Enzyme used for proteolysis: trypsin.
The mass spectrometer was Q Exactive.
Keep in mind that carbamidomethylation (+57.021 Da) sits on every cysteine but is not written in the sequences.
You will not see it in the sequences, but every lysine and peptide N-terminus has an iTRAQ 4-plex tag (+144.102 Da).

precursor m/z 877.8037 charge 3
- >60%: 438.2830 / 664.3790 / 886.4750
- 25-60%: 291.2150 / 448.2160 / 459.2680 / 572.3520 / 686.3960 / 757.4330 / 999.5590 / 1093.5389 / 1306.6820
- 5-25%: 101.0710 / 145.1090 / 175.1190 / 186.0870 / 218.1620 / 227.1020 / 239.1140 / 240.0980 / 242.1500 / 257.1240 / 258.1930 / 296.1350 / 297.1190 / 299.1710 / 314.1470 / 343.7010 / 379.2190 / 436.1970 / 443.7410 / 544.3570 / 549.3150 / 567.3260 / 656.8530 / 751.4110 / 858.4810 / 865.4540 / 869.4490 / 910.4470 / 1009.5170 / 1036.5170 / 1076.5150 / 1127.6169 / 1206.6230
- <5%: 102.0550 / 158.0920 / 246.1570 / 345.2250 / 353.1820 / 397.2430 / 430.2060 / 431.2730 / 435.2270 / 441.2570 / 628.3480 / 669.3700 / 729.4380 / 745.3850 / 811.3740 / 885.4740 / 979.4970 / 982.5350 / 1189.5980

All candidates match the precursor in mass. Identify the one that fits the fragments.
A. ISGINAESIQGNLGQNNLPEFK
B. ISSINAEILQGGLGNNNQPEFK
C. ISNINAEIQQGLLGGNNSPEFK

C
Tally of matched b and y ions: 6 for A, 6 for B and 19 for C.

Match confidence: very strong, 99%
Peak labels: 101.0710 is imm(Q); 102.0550 is imm(E); 145.1090 is cleaved tag; 158.0920 is int(NA-CO); 186.0870 is int(NA); 227.1020 is int(PE); 242.1500 is int(IQ); 257.1240 is int(QQ); 258.1930 is b1; 291.2150 is y1; 299.1710 is int(INA); 314.1470 is int(QQG); 345.2250 is b2; 431.2730 is a3; 438.2830 is y2; 441.2570 is b3-H2O; 459.2680 is b3; 544.3570 is a4; 549.3150 is y3-H2O; 567.3260 is y3; 572.3520 is b4; 664.3790 is y4; 669.3700 is b5-NH3; 686.3960 is b5; 729.4380 is a6; 751.4110 is y5; 757.4330 is b6; 858.4810 is a7; 865.4540 is y6; 869.4490 is b7-NH3; 886.4750 is b7; 979.4970 is y7; 982.5350 is b8-NH3; 999.5590 is b8; 1036.5170 is y8; 1076.5150 is y9-NH3; 1093.5389 is y9; 1127.6169 is b9; 1189.5980 is y10-NH3; 1206.6230 is y10